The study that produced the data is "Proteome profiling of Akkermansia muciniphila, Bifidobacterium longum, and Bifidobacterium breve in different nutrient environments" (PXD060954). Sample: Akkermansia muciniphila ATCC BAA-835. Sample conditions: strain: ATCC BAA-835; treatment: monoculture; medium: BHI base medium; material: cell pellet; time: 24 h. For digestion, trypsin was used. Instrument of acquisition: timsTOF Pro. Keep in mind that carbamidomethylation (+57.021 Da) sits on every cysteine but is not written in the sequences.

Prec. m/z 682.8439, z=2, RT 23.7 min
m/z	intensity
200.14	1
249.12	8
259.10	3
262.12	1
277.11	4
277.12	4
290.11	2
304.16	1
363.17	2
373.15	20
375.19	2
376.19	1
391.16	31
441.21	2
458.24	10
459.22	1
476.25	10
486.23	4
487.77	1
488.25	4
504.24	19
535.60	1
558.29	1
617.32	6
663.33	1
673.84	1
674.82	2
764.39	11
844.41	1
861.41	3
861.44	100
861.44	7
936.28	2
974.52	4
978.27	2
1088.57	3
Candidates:
#1 EFNIPFLEAER	near certain
Modifications: none | Theoretical neutral mass: 1363.6772 Da | Error: -2.9 ppm | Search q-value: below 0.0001 | Protein match: Cell division protein FtsA (Amuc_1101, B2UR42)
Peak assignments: 249.12 is a2, 259.10 is b2-H2O, 262.12 is int(FN), 277.12 is b2, 304.16 is y2, 363.17 is a3, 373.15 is b3-H2O, 375.19 is y3, 391.16 is b3, 476.25 is a4, 486.23 is b4-H2O, 487.77 is y8^2, 504.24 is b4, 558.29 is int(PFLEA), 617.32 is y5, 673.84 is p-H2O^2, 764.39 is y6, 844.41 is b7-NH3, 861.44 is y7, 861.44 is b7, 974.52 is y8, 1088.57 is y9